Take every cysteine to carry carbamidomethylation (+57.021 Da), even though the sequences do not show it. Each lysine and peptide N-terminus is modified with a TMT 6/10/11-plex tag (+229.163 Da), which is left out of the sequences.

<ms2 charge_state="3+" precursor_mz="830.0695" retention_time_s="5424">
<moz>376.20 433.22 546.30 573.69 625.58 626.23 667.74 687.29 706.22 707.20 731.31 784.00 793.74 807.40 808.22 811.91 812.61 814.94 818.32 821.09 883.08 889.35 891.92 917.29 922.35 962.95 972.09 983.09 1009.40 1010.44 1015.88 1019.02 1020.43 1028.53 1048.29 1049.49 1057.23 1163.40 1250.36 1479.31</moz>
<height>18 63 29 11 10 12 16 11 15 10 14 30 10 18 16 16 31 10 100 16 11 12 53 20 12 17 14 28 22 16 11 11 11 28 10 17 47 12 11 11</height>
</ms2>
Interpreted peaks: y1 +K at 376.20; y2 +G at 433.22; y3 +L at 546.30; y4 +C at 706.22; y5 +T at 807.40; y6 +D at 922.35; y7 +S at 1009.40; b4 at 687.29; b5 +M at 818.32; b6 +A at 889.35; b7 +C at 1049.49; b8 +N at 1163.40; b9 +S at 1250.36; b9++ at 626.23; b12++ +TQS at 784.00; b14++ +DT at 891.92; b15++ +C at 972.09; b16++ +L at 1028.53; b17++ +G at 1057.23; b11-H2O++ at 731.31; b14-H2O++ at 883.08; b15-H2O++ at 962.95; y7 isotope at 1010.44
Likeliest peptide: TELNMACNSTQSDTCLGK
Reliability: high
Modified residues: only the fixed ones | Molecular formula: C94[13C]8H172N26[15N]2O37S3 | Calculated mass: 2487.1809 Da | Matched intensity: 70% | Cleavages seen: 13 of 17 | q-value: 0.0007 | Precursor neutral mass: 2487.187 Da | Order not fixed by the main ion series: T1-N4, T10-Q11

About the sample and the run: The study covers Homo sapiens and Mus musculus. Sample details: material: hippocampus; tmt channels: Ubqln2 knockout and wild type littermates mixed; method: TMT10-plex SPS-MS3, Orbitrap Fusion; fraction: 3. The protein sample was treated with trypsin for digestion. Which fragmentation method? CID. Fragment masses are of low resolution, good to about 0.5 m/z.